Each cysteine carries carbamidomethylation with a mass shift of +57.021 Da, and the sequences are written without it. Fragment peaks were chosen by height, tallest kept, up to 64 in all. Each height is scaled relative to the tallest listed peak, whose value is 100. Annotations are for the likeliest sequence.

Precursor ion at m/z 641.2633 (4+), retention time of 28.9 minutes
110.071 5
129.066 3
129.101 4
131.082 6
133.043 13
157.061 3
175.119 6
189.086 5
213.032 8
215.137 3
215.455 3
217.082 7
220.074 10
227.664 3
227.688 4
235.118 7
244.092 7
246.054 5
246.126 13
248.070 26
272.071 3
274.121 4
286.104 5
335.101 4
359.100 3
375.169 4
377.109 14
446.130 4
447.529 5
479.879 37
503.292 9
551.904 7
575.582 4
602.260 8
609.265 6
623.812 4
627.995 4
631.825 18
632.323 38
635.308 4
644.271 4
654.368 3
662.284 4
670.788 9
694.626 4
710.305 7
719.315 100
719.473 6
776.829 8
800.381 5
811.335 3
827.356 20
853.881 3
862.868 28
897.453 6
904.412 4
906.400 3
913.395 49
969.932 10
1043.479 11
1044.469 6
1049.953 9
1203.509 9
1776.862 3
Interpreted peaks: y1 +R (175.119); y4 +SLQ (503.292); y6 +CH (800.381); y8 +GW (1043.479); y9 +C (1203.509); y9++ (602.260); y10++ +H (670.788); y10+++ (447.529); y11++ +P (719.315); y11+++ (479.879); y12++ +D (776.829); y13++ +T (827.356); y13+++ (551.904); y14++ +A (862.868); y14+++ (575.582); y15++ +T (913.395); y15+++ (609.265); y16++ +L (969.932); y17++ +C (1049.953); b2 +SC (248.070); b3 +S (335.101); y11-H2O++ (710.305); b4-H2O (446.130); a2 (220.074); SE-CO internal (189.086); LT internal (215.137); SE internal (217.082); PH internal (235.118); CL-CO internal (246.126); CL internal (274.121); CSE-H2O internal (359.100); CLT internal (375.169); CSE internal (377.109); imm(H) (110.071); imm(C(cam)) (133.043)
Match: SCSECLTATDPHCGWCHSLQR - 99%
Theoretical neutral mass: 2561.0304 Da
Precursor mass error: -2.5 ppm
Cleavages seen: 15 of 20
Protein: Plexin-C1 (PLXNC1, O60486)
Protein positions: 460-480
Residues the ladder does not order: S1-C2, G14-W15, C16-H17, S18-Q20

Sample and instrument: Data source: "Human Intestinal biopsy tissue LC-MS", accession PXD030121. Sample from Homo sapiens. Biopsy ground in liquid nitrogen, TCA/acetone precipitation, urea solubilisation, reduction/alkylation, trypsin digestion; EASY-nLC 1200 nanoflow LC, Orbitrap Exploris 480, label-free. The digesting enzyme was trypsin. Setup: Orbitrap Exploris 480, HCD.